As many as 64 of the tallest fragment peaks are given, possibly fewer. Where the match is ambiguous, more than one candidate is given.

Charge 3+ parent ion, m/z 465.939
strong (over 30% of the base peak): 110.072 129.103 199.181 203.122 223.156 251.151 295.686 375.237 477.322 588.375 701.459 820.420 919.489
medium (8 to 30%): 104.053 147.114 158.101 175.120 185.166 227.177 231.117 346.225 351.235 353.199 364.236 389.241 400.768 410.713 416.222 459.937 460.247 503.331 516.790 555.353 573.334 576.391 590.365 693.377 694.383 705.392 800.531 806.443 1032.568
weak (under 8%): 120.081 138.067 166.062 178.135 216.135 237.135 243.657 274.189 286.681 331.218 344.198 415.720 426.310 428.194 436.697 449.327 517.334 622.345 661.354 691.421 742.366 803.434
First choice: HILIVDDSKTVR
Estimated probability: 0.99
Chemical formula: C61H106N18O19 | Intensity explained: 60% | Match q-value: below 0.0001 | Protein: Chemotaxis protein CheY (cheY-2, Q72AC4) | Organism: Nitratidesulfovibrio vulgaris | Measured neutral mass: 1394.795 Da | Stretches of unproven order: H1-I2
Fragment annotation: {"110.072": "immonium H", "175.120": "y1", "199.181": "int IL-CO", "216.135": "int SK", "223.156": "a2", "227.177": "int IL", "243.657": "y4-NH3(2+)", "251.151": "b2", "274.189": "y2", "286.681": "y5-H2O(2+)", "295.686": "y5(2+)", "344.198": "y6-H2O(2+)", "346.225": "b3-H2O", "353.199": "y6(2+)", "364.236": "b3", "375.237": "y3", "410.713": "y7(2+)", "449.327": "a4", "459.937": "p-H2O(3+)", "460.247": "y8(2+)", "477.322": "b4", "503.331": "y4", "516.790": "y9(2+)", "573.334": "y10(2+)", "576.391": "b5", "590.365": "y5", "691.421": "b6", "705.392": "y6", "806.443": "b7", "820.420": "y7", "919.489": "y8", "1032.568": "y9"}
Further peaks fit a co-eluting peptide: MVIAKLEK, 2+, precursor 466.29. Ions: y1 147.114, b2 231.117, y3 389.241, y4 517.334, y5 588.375, y6 701.459, y7 800.531

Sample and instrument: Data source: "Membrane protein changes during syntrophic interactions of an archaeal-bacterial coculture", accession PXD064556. Organisms in this study: Nitratidesulfovibrio vulgaris str. Hildenborough and Methanococcus maripaludis S2. Proteins were cut into peptides with trypsin. Fragmentation by HCD; spectra measured on Orbitrap Exploris 480.